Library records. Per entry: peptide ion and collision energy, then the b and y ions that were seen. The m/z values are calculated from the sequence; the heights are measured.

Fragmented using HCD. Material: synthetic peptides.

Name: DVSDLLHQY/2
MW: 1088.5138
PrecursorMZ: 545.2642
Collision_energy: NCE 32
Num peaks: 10
182.081 35 y1
215.103 54 b2
302.135 6 b3
310.140 15 y2
417.162 7 b4
447.199 77 y3
560.283 20 y4
673.367 22 y5
788.394 16 y6
875.426 100 y7

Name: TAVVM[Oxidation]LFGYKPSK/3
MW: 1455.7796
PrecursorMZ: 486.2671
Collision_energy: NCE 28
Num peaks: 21
147.113 5 y1
173.092 68 b2
234.145 3 y2
272.160 11 b3
331.198 27 y3
340.192 3 y6++
371.229 3 b4
413.727 6 y7++
459.293 9 y4
470.269 7 y8++
518.264 4 b5
543.786 55 y9++
593.320 78 y10++
622.356 13 y5
631.348 4 b6
642.855 100 y11++
678.373 24 y12++
679.377 48 y6
826.446 38 y7
939.530 30 y8
1086.565 12 y9

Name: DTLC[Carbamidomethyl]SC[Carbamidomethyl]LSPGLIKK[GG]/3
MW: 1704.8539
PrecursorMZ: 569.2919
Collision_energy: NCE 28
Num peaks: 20
217.082 20 b2
261.156 9 y1
330.166 5 b3
385.250 69 y6++
389.251 19 y2
428.766 10 y7++
490.197 7 b4
502.335 13 y3
577.229 4 b5
608.840 3 y10++
615.419 8 y4
672.440 24 y5
688.855 12 y11++
737.259 10 b6
745.397 9 y12++
769.493 100 y6
850.343 6 b7
856.525 23 y7
969.609 6 y8
1216.672 3 y10

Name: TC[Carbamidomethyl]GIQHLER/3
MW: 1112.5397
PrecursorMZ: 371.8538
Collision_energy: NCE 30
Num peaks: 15
175.119 41 y1
262.086 12 b2
277.656 32 y4++
304.162 37 y2
319.107 5 b3
341.685 14 y5++
398.227 12 y6++
417.246 74 y3
426.738 44 y7++
432.191 1 b4
506.753 21 y8++
554.305 100 y4
682.363 79 y5
795.447 9 y6
852.469 8 y7

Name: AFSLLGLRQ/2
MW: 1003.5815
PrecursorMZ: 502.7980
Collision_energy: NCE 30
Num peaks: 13
147.076 9 y1
219.113 30 b2
293.687 5 y5++
303.178 8 y2
306.145 27 b3
416.262 9 y3
419.229 6 b4
473.283 99 y4
586.367 80 y5
699.451 26 y6
786.483 100 y7
858.520 4 b8
933.552 2 y8

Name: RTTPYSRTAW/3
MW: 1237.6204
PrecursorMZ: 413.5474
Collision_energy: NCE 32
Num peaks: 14
205.097 15 y1
258.156 8 b2
276.134 3 y2
359.204 100 b3
431.730 12 b7++
440.719 4 y7++
482.254 13 b8++
517.773 7 b9++
533.283 8 y4
619.320 5 b5
620.315 78 y5
706.352 2 b6
783.378 29 y6
880.431 4 y7

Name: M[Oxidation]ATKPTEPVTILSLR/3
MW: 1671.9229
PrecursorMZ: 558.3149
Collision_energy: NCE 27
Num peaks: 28
175.119 4 y1
219.080 12 b2
288.203 3 y2
301.205 3 y5++
320.127 3 b3
351.729 5 y6++
375.235 27 y3
388.186 8 b7++
436.713 60 b8++
448.222 2 b4
449.790 38 y8++
486.247 9 b9++
488.319 64 y4
536.771 12 b10++
593.313 1 b11++
601.403 32 y5
613.361 2 y11++
646.323 3 b6
677.409 1 y12++
693.371 1 b13++
702.451 100 y6
727.932 3 y13++
763.451 2 y14++
775.365 32 b7
801.519 9 y7
898.572 13 y8
971.487 8 b9
1072.534 4 b10

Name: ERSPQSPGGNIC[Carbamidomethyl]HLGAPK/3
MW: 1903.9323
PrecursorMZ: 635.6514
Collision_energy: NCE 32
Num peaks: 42
147.113 10 y1
244.166 75 y2
286.151 10 b2
299.651 9 b5++
311.687 6 y6++
315.203 9 y3
343.167 13 b6++
372.224 31 y4
373.183 11 b3
391.703 14 y7++
420.204 3 b8++
448.245 11 y8++
448.715 3 b9++
485.308 24 y5
505.266 5 y9++
505.736 9 b10++
533.777 10 y10++
562.278 13 b11++
598.294 55 b5
610.814 60 y12++
622.367 34 y6
642.294 2 b12++
654.330 16 y13++
685.326 100 b6
710.823 20 b13++
766.886 4 y15++
767.365 16 b14++
782.398 65 y7
795.876 34 b15++
810.402 3 y16++
831.394 40 b16++
839.401 11 b8
879.921 1 b17++
895.482 16 y8
896.422 18 b9
1009.525 8 y9
1010.465 40 b10
1066.546 8 y10
1123.568 30 y11
1220.620 20 y12
1283.580 9 b12
1307.652 4 y13

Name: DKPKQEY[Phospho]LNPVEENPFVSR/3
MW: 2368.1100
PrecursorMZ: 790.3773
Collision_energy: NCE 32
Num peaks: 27
175.119 4 y1
244.129 6 b2
262.151 6 y2
303.174 6 y5++
361.219 4 y3
485.208 8 b7++
508.288 3 y4
541.750 6 b8++
587.299 33 y10++
598.771 28 b9++
605.341 49 y5
647.297 23 b10++
696.832 5 b11++
719.383 26 y6
761.353 5 b12++
825.874 3 b13++
848.426 31 y7
969.408 8 b7
977.469 100 y8
1054.490 3 b17++
1063.501 5 y17++
1076.537 19 y9
1082.492 12 b8
1173.590 42 y10
1196.535 44 b9
1287.633 5 y11
1392.656 4 b11

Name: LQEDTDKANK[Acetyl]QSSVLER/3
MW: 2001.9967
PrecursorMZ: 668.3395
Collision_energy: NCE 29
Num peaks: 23
175.119 8 y1
242.150 46 b2
304.162 4 y2
371.193 5 b3
417.246 10 y3
486.219 1 b4
494.775 3 y8++
516.314 6 y4
593.291 1 b10++
603.346 11 y5
651.362 12 y11++
657.320 3 b11++
690.378 34 y6
708.876 7 y12++
759.400 20 y13++
816.913 30 y14++
818.437 21 y7
881.434 100 y15++
945.464 8 y16++
988.542 8 y8
1015.469 3 b9
1102.585 12 y9
1173.622 15 y10